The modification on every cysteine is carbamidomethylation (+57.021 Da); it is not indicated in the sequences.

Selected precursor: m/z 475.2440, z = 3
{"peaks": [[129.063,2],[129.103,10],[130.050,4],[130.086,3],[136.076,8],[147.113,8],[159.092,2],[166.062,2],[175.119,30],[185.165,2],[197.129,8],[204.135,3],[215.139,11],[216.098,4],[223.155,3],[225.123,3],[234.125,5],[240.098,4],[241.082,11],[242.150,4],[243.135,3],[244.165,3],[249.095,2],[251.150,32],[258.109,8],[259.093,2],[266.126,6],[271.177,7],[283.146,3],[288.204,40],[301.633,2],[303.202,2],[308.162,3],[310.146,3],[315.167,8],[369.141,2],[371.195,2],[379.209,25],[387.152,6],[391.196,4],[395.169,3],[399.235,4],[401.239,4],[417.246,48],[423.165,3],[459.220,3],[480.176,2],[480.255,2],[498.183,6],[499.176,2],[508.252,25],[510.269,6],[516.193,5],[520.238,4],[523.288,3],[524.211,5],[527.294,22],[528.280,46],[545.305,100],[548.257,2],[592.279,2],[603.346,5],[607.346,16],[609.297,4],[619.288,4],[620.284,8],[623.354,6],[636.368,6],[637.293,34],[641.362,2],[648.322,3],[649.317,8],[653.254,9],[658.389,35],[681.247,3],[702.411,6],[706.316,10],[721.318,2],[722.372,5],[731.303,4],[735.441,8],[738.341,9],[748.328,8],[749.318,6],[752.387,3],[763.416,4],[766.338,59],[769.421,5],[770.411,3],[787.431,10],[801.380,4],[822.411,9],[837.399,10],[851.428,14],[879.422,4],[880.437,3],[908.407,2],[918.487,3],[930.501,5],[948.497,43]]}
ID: LHQEEELQELR, confident, 99%
PTMs: none
Chemical formula: C60H98N18O22
Monoisotopic mass: 1422.7103 Da
Cleavages seen: 9 of 10
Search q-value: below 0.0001
Residues the ladder does not order: L1-H2
Peak assignments: y1 = 175.12; internal-EL-28 = 215.14; a2 = 223.16; internal-EL-18 = 225.12; internal-QE-18 = 240.10; internal-EE-18 = 241.08; internal-LQ = 242.15; internal-EL = 243.14; b2 = 251.15; internal-QE = 258.11; internal-EE = 259.09; internal-HQ = 266.13; y2-17 = 271.18; y2 = 288.20; b5-18^2 = 310.15; internal-QEE-18 = 369.14; internal-ELQ = 371.20; b3 = 379.21; internal-QEE = 387.15; internal-HQE = 395.17; y3-18 = 399.24; y3 = 417.25; a4 = 480.26; b4 = 508.25; internal-QEEE = 516.19; internal-HQEE = 524.21; y4-18 = 527.29; y4-17 = 528.28; y4 = 545.31; a5 = 609.30; b5-18 = 619.29; b5 = 637.29; y5-17 = 641.36; y5 = 658.39; a6 = 738.34; b6-18 = 748.33; b6-17 = 749.32; b6 = 766.34; y6-18 = 769.42; y6-17 = 770.41; y6 = 787.43; a7 = 851.43; b7 = 879.42
Likely interfering peptide: SQVLGGYVK, 2+, precursor 475.77. Ions: y1 = 147.11; b2 = 216.10; b3 = 315.17; y5 = 523.29; y6 = 636.37; y7 = 735.44

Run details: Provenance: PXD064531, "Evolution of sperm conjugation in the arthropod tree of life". Conditions of this sample: organism: Cuerna striata; material: spermatostyles (pooled from several males); extract: SDS-PAGE gel slice, in-gel tryptic digest; fraction: gel slice 2. The digestion used trypsin. For these measurements the instrument was Orbitrap Fusion Lumos.